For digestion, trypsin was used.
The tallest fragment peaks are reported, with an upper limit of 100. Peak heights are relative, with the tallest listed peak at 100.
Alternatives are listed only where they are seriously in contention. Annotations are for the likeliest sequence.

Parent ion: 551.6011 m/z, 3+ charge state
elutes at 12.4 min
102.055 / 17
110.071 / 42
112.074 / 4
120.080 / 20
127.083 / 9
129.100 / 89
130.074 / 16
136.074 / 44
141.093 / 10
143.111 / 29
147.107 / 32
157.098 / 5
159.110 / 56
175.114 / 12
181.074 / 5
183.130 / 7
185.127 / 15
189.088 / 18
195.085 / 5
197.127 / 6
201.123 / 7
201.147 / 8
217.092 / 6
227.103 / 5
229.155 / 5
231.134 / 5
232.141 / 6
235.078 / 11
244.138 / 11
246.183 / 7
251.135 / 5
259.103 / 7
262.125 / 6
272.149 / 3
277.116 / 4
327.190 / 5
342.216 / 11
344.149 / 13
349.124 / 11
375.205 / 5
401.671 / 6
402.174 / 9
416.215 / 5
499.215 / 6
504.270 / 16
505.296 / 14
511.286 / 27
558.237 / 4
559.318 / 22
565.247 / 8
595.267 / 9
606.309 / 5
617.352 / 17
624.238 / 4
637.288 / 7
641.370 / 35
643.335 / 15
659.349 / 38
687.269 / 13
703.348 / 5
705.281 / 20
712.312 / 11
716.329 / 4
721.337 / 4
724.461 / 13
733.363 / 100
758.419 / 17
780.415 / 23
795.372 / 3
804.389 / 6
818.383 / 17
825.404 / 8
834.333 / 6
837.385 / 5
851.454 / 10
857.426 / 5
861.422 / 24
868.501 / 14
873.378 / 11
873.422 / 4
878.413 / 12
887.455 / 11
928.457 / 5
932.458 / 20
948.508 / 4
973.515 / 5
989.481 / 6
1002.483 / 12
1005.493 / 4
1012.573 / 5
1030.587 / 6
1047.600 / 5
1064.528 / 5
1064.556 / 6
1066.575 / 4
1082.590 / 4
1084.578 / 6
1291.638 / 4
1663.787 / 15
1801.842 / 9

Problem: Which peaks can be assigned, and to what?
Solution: 246.18 y2; 504.27 y4; 617.35 y5; 780.42 y6; 851.45 y7; 948.51 y8; 402.17 b3; 705.28 b6; 401.67 b7^2; 873.38 b8; 229.16 y2-NH3; 558.24 b5-H2O; 687.27 b6-H2O; 102.06 immonium E; 110.07 immonium H; 136.07 immonium Y

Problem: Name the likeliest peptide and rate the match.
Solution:
* TYHSSEPAYIEEVK, probability 0.90
Likely co-fragmented peptide: VDEVGGEALGR (2+, m/z 551.28): 232.14 y2; 344.15 b3; 659.35 y7; 758.42 y8; 887.46 y9; 1002.48 y10